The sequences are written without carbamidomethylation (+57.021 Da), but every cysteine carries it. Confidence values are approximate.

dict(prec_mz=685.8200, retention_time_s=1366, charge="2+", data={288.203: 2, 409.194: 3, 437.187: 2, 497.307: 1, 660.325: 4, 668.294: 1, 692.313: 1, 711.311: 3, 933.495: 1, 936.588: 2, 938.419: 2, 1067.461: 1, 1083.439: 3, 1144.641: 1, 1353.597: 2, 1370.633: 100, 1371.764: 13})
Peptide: FREYDNEELR [fairly high, 90%]
Precursor error: -0.6 ppm; Intensity explained: 80%; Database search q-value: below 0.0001; Observed mass: 1369.625 Da; Residues whose order the peaks leave open: F1-R2, Y4-D5, N6-E8, L9-R10
Matched peaks: {"288.203": "y2+", "660.325": "y5+", "711.311": "b5+", "938.419": "y7+", "1067.461": "y8+", "1083.439": "b8+", "1370.633": "parent+"}

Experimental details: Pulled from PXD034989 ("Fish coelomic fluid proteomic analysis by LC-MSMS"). The digestion used trypsin. Recorded on timsTOF Pro.